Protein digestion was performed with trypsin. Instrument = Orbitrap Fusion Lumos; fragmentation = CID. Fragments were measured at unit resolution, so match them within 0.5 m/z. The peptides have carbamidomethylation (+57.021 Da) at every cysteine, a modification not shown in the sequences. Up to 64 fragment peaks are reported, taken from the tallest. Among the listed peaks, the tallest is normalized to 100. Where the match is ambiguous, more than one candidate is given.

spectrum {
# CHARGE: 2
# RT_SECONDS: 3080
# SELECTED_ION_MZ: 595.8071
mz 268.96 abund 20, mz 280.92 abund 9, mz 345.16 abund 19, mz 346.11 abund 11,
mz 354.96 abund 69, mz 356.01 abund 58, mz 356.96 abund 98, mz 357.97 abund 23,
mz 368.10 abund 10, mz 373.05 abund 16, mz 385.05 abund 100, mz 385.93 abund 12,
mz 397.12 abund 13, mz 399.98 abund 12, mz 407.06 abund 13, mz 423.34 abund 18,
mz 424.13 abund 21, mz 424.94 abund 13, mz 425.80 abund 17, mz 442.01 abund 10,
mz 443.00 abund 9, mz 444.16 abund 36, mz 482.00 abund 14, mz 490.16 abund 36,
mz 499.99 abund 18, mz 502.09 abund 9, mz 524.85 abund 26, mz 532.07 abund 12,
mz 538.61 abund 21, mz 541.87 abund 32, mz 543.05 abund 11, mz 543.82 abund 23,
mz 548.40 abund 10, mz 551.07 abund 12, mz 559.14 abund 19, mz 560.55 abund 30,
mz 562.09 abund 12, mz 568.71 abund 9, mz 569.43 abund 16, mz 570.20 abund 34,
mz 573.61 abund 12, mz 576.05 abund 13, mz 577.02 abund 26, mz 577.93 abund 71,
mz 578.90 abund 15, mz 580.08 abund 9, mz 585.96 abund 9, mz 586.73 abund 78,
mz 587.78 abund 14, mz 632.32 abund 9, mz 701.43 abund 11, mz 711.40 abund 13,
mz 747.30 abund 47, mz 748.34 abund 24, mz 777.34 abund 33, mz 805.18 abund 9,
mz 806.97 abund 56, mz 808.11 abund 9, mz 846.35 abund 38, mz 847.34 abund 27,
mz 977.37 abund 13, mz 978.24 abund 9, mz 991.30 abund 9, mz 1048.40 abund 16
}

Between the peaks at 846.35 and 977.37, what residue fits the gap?
The separation is 131.02, consistent with methionine (M) at residue mass 131.04.

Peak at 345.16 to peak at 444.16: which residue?
The observed gap, 99.00, agrees with the residue mass of valine (V), 99.07.

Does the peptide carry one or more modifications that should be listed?
No, nothing to report.

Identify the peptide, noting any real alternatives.
* AAAMVDAATIEK (99%)

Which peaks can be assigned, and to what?
345.16 → b4+
444.16 → b5+
490.16 → y4+
524.85 → y10++
559.14 → b6+
586.73 → prec-H2O++
632.32 → y6+
747.30 → y7+
748.34 → y7+ 13C
846.35 → y8+
977.37 → y9+
978.24 → y9+ 13C
1048.40 → y10+

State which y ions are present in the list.
y4, y6, y7, y8, y9 and y10.

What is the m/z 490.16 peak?
Identity of m/z 490.16: y4+ - the last 4 residues (TIEK), charge 1+.

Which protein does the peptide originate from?
arginine kinase (PIBRA_LOCUS1480, A0A9P0SV42, Pieris brassicae), residues 99 to 110; it is shared, with other genes numbering 1.

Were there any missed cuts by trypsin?
There are none.